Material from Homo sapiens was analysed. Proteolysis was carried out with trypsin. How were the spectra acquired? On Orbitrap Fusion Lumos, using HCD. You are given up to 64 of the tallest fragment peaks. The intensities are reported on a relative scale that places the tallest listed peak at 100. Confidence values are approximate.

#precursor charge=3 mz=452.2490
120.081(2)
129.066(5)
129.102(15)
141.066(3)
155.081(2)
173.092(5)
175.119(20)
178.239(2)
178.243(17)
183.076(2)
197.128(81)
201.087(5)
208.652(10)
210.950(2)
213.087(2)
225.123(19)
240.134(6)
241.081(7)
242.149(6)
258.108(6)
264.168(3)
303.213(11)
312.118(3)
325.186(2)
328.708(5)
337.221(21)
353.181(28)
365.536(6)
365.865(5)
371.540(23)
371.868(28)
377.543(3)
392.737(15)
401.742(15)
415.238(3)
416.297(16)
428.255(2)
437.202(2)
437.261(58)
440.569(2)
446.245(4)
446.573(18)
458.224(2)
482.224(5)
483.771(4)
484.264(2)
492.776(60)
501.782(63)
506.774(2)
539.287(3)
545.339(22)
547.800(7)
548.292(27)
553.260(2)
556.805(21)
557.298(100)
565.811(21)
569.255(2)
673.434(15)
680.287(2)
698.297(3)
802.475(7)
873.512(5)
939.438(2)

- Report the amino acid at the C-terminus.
  Arginine [R].

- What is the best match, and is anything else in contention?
  (-17.03)-QLQEAEKELKR - 0.99

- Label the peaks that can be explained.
  175.12,y1
303.21,y2
416.30,y3
208.65,y3++
545.34,y4
673.43,y5
337.22,y5++
802.48,y6
401.74,y6++
873.51,y7
437.26,y7++
501.78,y8++
565.81,y9++
377.54,y9+++
415.24,y10+++
225.12,b2
353.18,b3
482.22,b4
553.26,b5
939.44,b8
264.17,y4-H2O++
328.71,y5-NH3++
392.74,y6-H2O++
428.26,y7-H2O++
492.78,y8-H2O++
556.81,y9-H2O++
557.30,y9-NH3++
197.13,a2
325.19,a3
446.25,parent-H2O+++
446.57,parent-NH3+++
173.09,int(EA-CO)
183.08,int(EA-H2O)
201.09,int(EA)
242.15,int(LQ)
258.11,int(QE)
458.22,int(EAEK)